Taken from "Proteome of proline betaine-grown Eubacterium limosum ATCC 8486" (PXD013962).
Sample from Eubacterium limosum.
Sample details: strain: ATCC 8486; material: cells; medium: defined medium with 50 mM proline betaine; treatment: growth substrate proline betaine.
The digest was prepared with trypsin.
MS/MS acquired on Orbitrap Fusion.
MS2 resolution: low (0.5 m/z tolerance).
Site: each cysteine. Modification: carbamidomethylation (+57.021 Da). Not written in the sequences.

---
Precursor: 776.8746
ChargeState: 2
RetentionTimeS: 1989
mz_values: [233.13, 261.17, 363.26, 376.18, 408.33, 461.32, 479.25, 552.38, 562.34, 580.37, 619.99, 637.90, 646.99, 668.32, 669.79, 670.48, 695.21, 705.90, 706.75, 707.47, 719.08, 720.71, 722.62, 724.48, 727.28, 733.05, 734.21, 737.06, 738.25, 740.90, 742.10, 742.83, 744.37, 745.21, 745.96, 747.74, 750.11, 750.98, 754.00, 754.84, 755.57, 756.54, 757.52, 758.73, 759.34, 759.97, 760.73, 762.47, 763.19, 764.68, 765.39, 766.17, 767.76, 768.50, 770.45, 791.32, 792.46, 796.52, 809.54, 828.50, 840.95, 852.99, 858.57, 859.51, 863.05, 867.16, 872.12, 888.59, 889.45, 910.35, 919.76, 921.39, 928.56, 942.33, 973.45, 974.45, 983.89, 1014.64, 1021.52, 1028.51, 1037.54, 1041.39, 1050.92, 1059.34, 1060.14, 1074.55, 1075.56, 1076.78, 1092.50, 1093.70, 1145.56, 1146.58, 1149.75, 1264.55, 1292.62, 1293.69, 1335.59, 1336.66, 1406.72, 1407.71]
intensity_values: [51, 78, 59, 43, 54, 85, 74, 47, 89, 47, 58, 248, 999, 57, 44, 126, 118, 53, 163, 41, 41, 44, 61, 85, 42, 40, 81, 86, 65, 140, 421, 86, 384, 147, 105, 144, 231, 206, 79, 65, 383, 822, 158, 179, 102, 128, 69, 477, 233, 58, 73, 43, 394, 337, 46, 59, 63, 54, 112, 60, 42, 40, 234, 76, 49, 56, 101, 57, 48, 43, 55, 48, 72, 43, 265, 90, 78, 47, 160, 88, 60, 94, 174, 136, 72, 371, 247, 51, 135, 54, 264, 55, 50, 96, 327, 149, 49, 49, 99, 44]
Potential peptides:
1. FIFATDNPWGDAAK 99%
Modified residues: none
Molecular formula: C73H101N17O21
Monoisotopic mass: 1551.7358 Da
Precursor mass error: -0.7 ppm
Share of listed intensity explained: 41%
Order not shown by the fragments: F1-I2, P8-W9, G10-D11
Fragment annotation: 744.37 y7 | 858.57 y8 +N | 973.45 y9 +D | 1074.55 y10 +T | 1145.56 y11 +A | 1292.62 y12 +F | 646.99 y12++ | 261.17 b2 +FI | 408.33 b3 +F | 479.25 b4 +A | 580.37 b5 +T | 809.54 b7 +DN | 1092.50 b9 +PW | 1264.55 b11 +GD | 1335.59 b12 +A | 1406.72 b13 +A | 727.28 y7-NH3 | 637.90 y12-H2O++ | 562.34 b5-H2O | 791.32 b7-H2O | 792.46 b7-NH3 | 888.59 b8-H2O | 233.13 a2 | 552.38 a5 | 461.32 b4-H2O or y5 | 767.76 precursor-H2O++ | 745.21 y7 isotope | 859.51 y8 isotope | 974.45 y9 isotope | 1093.70 b9 isotope | 1146.58 y11 isotope | 1293.69 y12 isotope | 1336.66 b12 isotope | 1407.71 b13 isotope